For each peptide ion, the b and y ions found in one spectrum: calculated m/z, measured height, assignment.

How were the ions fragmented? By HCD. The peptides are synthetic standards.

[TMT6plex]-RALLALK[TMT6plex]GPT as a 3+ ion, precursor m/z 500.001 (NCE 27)
(217.12 29) "y2"
(274.14 28) "y3"
(342.24 17) "b4(2+)"
(377.76 38) "b5(2+)"
(434.30 46) "b6(2+)"
(570.39 7) "b3"
(612.93 100) "b7(2+)"
(631.40 56) "y4"
(641.44 82) "b8(2+)"
(744.48 32) "y5"
(754.51 14) "b5"
(815.52 17) "y6"

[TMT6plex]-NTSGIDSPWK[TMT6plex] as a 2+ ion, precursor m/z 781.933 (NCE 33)
(344.21 32) "b1"
(376.28 51) "y1"
(445.26 14) "b2"
(532.29 9) "b3"
(562.36 5) "y2"
(589.31 14) "b4"
(659.41 35) "y3"
(702.40 14) "b5"
(746.44 96) "y4"
(817.43 100) "b6"
(861.47 15) "y5"
(904.46 22) "b7"
(974.55 3) "y6"
(1031.57 10) "y7"
(1118.60 10) "y8"
(1187.59 8) "b9"
(1219.65 8) "y9"

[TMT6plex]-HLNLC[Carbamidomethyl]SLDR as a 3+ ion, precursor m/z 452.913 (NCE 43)
(175.12 40) "y1"
(184.12 10) "b1(2+)"
(240.66 3) "b2(2+)"
(290.15 8) "y2"
(297.68 25) "b3(2+)"
(354.22 5) "b4(2+)"
(367.23 100) "b1"
(403.23 7) "y3"
(480.31 20) "b2"
(490.26 24) "y4"
(594.36 16) "b3"
(650.29 14) "y5"
(707.44 2) "b4"
(763.38 4) "y6"

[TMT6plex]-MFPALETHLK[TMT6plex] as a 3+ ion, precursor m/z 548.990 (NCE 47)
(313.71 23) "y3(2+)"
(361.21 77) "b1"
(364.24 2) "y4(2+)"
(376.28 100) "y1"
(489.36 78) "y2"
(508.28 92) "b2"
(605.33 9) "b3"
(626.42 10) "y3"
(676.37 47) "b4"
(727.47 5) "y4"
(789.45 12) "b5"
(856.51 2) "y5"
(918.50 8) "b6"
(1019.54 2) "b7"

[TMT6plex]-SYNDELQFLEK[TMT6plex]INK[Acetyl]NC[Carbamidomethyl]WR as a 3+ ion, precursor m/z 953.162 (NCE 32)
(175.12 62) "y1"
(317.20 37) "b1"
(361.20 17) "y2"
(480.27 19) "b2"
(521.23 16) "y3"
(594.31 14) "b3"
(635.27 18) "y4"
(695.38 74) "y8(2+)"
(709.34 100) "b4"
(759.91 34) "y9(2+)"
(805.38 17) "y5"
(816.45 47) "y10(2+)"
(838.38 75) "b5"
(889.98 25) "y11(2+)"
(913.49 77) "b11(2+)"
(919.42 54) "y6"
(951.46 38) "b6"
(970.03 63) "b12(2+)"
(1010.55 39) "y13(2+)"
(1027.05 32) "b13(2+)"
(1032.50 36) "y7"
(1075.07 79) "y14(2+)"
(1079.52 33) "b7"
(1112.11 21) "b14(2+)"
(1132.59 15) "y15(2+)"
(1169.13 17) "b15(2+)"
(1226.59 25) "b8"
(1249.14 15) "b16(2+)"
(1342.18 30) "b17(2+)"
(1389.76 15) "y8"

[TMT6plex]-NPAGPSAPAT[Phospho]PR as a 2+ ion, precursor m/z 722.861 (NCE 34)
(175.12 8) "y1"
(272.17 100) "y2"
(344.21 43) "b1"
(441.27 3) "b2"
(512.30 8) "b3"
(551.26 2) "y11(2+)"
(569.32 8) "b4"
(621.28 4) "y5"
(753.41 4) "b6"
(824.45 18) "b7"
(992.54 3) "b9"
(1101.51 4) "y11"

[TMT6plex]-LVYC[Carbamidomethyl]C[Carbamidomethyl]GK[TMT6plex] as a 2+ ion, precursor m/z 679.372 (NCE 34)
(343.25 100) "b1"
(376.28 21) "y1"
(377.18 4) "y4(2+)"
(433.30 25) "y2"
(442.32 77) "b2"
(593.33 28) "y3"
(605.39 30) "b3"
(753.36 44) "y4"
(765.42 14) "b4"
(916.42 74) "y5"
(925.45 7) "b5"
(1015.49 46) "y6"

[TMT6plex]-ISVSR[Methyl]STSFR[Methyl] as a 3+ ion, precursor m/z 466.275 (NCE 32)
(189.13 82) "y1"
(336.20 13) "y2"
(343.25 29) "b1"
(391.22 10) "y6(2+)"
(393.76 31) "b5(2+)"
(423.24 25) "y3"
(430.29 50) "b2"
(484.27 10) "y8(2+)"
(524.28 37) "y4"
(527.79 54) "y9(2+)"
(529.35 54) "b3"
(531.31 68) "b8(2+)"
(604.85 67) "b9(2+)"
(611.31 100) "y5"
(616.39 47) "b4"

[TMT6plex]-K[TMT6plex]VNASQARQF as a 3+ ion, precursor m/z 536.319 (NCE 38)
(166.09 24) "y1"
(294.14 7) "y2"
(294.22 41) "b1(2+)"
(343.75 34) "b2(2+)"
(400.77 55) "b3(2+)"
(436.29 31) "b4(2+)"
(450.25 7) "y3"
(479.81 59) "b5(2+)"
(543.84 100) "b6(2+)"
(579.36 66) "b7(2+)"
(587.43 7) "b1"
(657.41 10) "b8(2+)"
(736.37 28) "y6"
(807.41 17) "y7"
(921.45 24) "y8"
(958.61 7) "b5"
(1020.52 17) "y9"

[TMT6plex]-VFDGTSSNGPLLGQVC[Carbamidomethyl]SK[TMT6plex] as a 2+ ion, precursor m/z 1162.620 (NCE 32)
(329.24 31) "b1"
(376.28 17) "y1"
(463.31 19) "y2"
(476.31 17) "b2"
(591.33 100) "b3"
(623.34 40) "y3"
(648.36 9) "b4"
(722.41 22) "y4"
(749.40 15) "b5"
(836.44 12) "b6"
(850.47 10) "y5"
(907.49 59) "y6"
(923.47 9) "b7"
(998.50 2) "y17(2+)"
(1020.57 20) "y7"
(1037.51 21) "b8"
(1094.53 16) "b9"
(1133.66 2) "y8"
(1230.71 12) "y9"
(1287.73 15) "y10"
(1304.67 9) "b11"
(1401.77 5) "y11"
(1417.75 9) "b12"
(1474.77 2) "b13"
(1488.80 4) "y12"
(1575.84 3) "y13"
(1602.83 2) "b14"
(1701.90 3) "b15"
(1733.91 7) "y15"

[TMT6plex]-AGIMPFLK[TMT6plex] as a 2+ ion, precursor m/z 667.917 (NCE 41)
(301.21 31) "b1"
(358.23 89) "b2"
(367.24 1) "y4(2+)"
(376.28 56) "y1"
(471.31 100) "b3"
(489.36 30) "y2"
(602.35 52) "b4"
(636.43 11) "y3"
(699.41 3) "b5"
(733.48 61) "y4"
(846.47 10) "b6"
(864.52 14) "y5"
(959.56 4) "b7"
(977.61 2) "y6"
(1034.63 3) "y7"

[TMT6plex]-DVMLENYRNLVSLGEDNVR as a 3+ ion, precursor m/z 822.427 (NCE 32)
(175.12 36) "y1"
(345.20 27) "b1"
(388.23 73) "y3"
(444.27 18) "b2"
(503.26 18) "y4"
(575.31 18) "b3"
(625.82 18) "b8(2+)"
(682.85 9) "b9(2+)"
(688.39 18) "b4"
(689.32 9) "y6"
(739.39 18) "b10(2+)"
(788.92 36) "b11(2+)"
(802.41 18) "y7"
(817.43 100) "b5"
(824.92 45) "y14(2+)"
(832.44 27) "b12(2+)"
(889.44 45) "y8"
(917.49 9) "b14(2+)"
(931.48 9) "b6"
(982.01 27) "b15(2+)"
(988.51 18) "y9"
(1039.52 64) "b16(2+)"
(1061.04 18) "y18(2+)"
(1096.55 27) "b17(2+)"
(1215.63 18) "y11"